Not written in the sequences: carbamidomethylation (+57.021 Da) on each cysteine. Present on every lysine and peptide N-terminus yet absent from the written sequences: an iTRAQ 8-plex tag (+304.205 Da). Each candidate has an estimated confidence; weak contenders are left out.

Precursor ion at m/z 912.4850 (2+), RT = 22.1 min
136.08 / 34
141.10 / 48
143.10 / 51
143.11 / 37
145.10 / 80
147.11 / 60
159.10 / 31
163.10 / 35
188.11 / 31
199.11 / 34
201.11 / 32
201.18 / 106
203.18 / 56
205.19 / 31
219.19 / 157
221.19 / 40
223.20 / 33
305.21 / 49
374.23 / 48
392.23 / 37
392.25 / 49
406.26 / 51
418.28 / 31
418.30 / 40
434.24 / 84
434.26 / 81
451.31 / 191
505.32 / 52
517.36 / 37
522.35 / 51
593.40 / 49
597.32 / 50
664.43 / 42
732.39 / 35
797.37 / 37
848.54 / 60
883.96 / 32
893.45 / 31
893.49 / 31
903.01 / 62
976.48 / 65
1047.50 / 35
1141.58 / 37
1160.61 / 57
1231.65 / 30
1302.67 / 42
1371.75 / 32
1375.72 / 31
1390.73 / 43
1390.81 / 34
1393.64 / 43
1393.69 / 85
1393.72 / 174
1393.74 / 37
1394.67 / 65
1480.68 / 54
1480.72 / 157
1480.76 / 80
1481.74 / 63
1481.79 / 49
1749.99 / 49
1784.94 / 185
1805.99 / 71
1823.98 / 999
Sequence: EYYTDALAAAK - 0.99
Theoretical neutral mass: 1822.9926 Da; Explained intensity: 18%; Bonds covered: 8 of 10
Ion assignments:
136.08 / 34 = immonium Y
141.10 / 48 = unassigned
143.10 / 51 = unassigned
143.11 / 37 = unassigned
145.10 / 80 = unassigned
147.11 / 60 = unassigned
159.10 / 31 = unassigned
163.10 / 35 = unassigned
188.11 / 31 = unassigned
199.11 / 34 = unassigned
201.11 / 32 = unassigned
201.18 / 106 = unassigned
203.18 / 56 = unassigned
205.19 / 31 = unassigned
219.19 / 157 = unassigned
221.19 / 40 = unassigned
223.20 / 33 = unassigned
305.21 / 49 = unassigned
374.23 / 48 = unassigned
392.23 / 37 = unassigned
392.25 / 49 = unassigned
406.26 / 51 = a1
418.28 / 31 = unassigned
418.30 / 40 = unassigned
434.24 / 84 = unassigned
434.26 / 81 = b1
451.31 / 191 = y1
505.32 / 52 = y2-NH3
517.36 / 37 = unassigned
522.35 / 51 = y2
593.40 / 49 = y3
597.32 / 50 = b2
664.43 / 42 = y4
732.39 / 35 = a3
797.37 / 37 = unassigned
848.54 / 60 = y6
883.96 / 32 = unassigned
893.45 / 31 = unassigned
893.49 / 31 = unassigned
903.01 / 62 = unassigned
976.48 / 65 = unassigned
1047.50 / 35 = b6
1141.58 / 37 = unassigned
1160.61 / 57 = unassigned
1231.65 / 30 = unassigned
1302.67 / 42 = b9
1371.75 / 32 = unassigned
1375.72 / 31 = unassigned
1390.73 / 43 = y10
1390.81 / 34 = unassigned
1393.64 / 43 = unassigned
1393.69 / 85 = unassigned
1393.72 / 174 = unassigned
1393.74 / 37 = unassigned
1394.67 / 65 = unassigned
1480.68 / 54 = unassigned
1480.72 / 157 = unassigned
1480.76 / 80 = unassigned
1481.74 / 63 = unassigned
1481.79 / 49 = unassigned
1749.99 / 49 = unassigned
1784.94 / 185 = unassigned
1805.99 / 71 = unassigned
1823.98 / 999 = unassigned

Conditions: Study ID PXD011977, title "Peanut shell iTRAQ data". Organism of origin: Arachis hypogaea. iTRAQ-labelled peptides pooled, fractionated by high-pH (pH 9.8) reversed-phase HPLC on a Prominence system, fractions analysed on a TripleTOF 5600. Sample details: run type: fraction series; material: shell; extract: high-pH reversed-phase peptide fraction; itraq channels: mixed treatment conditions. Digestion of the proteins employed trypsin. These spectra were measured on TripleTOF 5600.